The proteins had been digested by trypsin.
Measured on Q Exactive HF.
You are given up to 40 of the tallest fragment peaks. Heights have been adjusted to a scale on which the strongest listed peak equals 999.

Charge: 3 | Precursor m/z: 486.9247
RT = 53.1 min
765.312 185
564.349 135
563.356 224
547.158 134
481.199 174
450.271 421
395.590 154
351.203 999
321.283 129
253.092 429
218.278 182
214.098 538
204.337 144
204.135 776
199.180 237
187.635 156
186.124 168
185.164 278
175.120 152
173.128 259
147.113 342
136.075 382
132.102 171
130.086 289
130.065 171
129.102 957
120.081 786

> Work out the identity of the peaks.
m/z 120.081: immonium F
m/z 129.102: y1-H2O
m/z 130.086: y1-NH3
m/z 147.113: y1
m/z 186.124: y2-H2O
m/z 204.135: y2
m/z 253.092: internal DH
m/z 351.203: y3
m/z 450.271: y4
m/z 481.199: b4
m/z 563.356: y5
m/z 765.312: b7-H2O

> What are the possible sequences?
{"LDHDNTSLLVFGK": "very high, 99%"}

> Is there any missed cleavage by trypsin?
No, none.

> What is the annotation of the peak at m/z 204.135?
m/z 204.135 is identified as y2, representing the last 2 residues (GK), charge 1+.

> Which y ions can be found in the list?
y1, y2, y3, y4 and y5.